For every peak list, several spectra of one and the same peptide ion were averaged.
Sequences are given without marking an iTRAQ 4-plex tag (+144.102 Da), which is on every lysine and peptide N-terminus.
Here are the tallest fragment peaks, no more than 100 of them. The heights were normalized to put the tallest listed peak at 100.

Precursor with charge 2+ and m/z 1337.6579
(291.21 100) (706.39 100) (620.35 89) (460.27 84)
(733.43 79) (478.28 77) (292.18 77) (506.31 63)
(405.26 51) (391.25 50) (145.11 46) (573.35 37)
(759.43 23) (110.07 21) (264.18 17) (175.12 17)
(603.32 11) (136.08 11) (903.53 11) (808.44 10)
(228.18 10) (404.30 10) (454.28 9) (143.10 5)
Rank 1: FVSIDTSQNEDFDEAVLNTNK - 99%
Modifications: only the fixed ones
Order not shown by the fragments: I4-D5, T6-E14, A15-V16
Annotated peaks: 145.11 whole tag | 264.18 a1 | 291.21 y1 | 292.18 b1 | 391.25 b2 | 405.26 y2 | 460.27 b3-18 | 478.28 b3 | 506.31 y3 | 573.35 b4-18 | 603.32 y4-17 | 620.35 y4 | 706.39 b5 | 733.43 y5 | 903.53 y7

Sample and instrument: The sample originates from Plasmodium falciparum. Fragmentation by HCD.